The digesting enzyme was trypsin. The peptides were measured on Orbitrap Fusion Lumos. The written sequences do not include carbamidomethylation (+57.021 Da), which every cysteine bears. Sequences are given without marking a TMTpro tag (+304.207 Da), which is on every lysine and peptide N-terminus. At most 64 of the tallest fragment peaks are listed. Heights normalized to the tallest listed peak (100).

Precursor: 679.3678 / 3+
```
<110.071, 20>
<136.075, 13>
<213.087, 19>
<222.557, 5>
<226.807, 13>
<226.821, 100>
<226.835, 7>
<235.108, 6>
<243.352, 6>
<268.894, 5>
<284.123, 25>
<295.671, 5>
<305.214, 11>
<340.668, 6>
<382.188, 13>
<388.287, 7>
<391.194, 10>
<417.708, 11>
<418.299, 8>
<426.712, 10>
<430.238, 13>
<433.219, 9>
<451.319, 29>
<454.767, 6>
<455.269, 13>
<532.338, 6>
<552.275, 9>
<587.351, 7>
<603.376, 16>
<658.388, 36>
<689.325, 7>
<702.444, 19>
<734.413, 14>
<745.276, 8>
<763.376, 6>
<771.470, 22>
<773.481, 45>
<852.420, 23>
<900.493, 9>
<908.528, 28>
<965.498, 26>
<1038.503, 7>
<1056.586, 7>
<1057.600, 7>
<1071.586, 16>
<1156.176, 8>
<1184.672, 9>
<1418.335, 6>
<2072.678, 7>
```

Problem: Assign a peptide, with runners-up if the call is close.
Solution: {"SCQTALYHIAEALVR": "firm, 99%"}

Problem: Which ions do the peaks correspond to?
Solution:
110.071: imm. H
136.075: imm. Y
305.214: intact tag
454.767: y8²⁺
552.275: b2
587.351: y5
658.388: y6
763.376: b4-H2O
771.470: y7
852.420: b5
908.528: y8
965.498: b6
1071.586: y9
1184.672: y10

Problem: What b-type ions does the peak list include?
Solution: b2, b5 and b6.